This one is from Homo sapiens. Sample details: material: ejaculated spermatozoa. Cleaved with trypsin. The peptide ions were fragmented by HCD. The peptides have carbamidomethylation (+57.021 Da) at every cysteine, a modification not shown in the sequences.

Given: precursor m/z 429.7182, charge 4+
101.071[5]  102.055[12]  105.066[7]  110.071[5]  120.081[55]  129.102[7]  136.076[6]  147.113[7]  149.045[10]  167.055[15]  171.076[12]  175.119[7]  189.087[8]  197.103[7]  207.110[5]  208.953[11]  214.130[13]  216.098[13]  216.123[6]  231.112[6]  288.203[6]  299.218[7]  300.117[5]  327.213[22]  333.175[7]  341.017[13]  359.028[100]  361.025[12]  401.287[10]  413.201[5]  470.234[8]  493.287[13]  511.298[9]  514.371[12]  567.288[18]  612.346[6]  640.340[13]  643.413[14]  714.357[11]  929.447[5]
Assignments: 147.11 (y_1 +K); 333.18 (y_3 +GQ[Deamidated]); 470.23 (y_4 +H); 567.29 (y_5 +P); 714.36 (y_6 +F); 929.45 (y_8 +SQ); 214.13 (b_2 +GR); 327.21 (b_3 +L); 511.30 (b_5 +PS); 640.34 (b_6 +E); 129.10 (y_1-H2O); 413.20 (y_7-NH3++); 197.10 (b_2-NH3); 493.29 (b_5-H2O); 299.22 (a_3); 612.35 (a_6); 216.10 (int. SQ); 101.07 (imm. Q); 102.06 (imm. E); 110.07 (imm. H); 120.08 (imm. F)
Possible sequences:
1. GRLPSEFSQFPHGQ[Deamidated]K 99%
Modified residues: deamidation on Q14
Elemental formula: C77H114N22O23
Calculated monoisotopic mass: 1714.8427 Da
Precursor mass error: +0.6 ppm
Cleavages seen: 10 of 14
From protein: Semenogelin-1 (SEMG1, P04279)
Species: Homo sapiens
Neutral mass: 1714.844 Da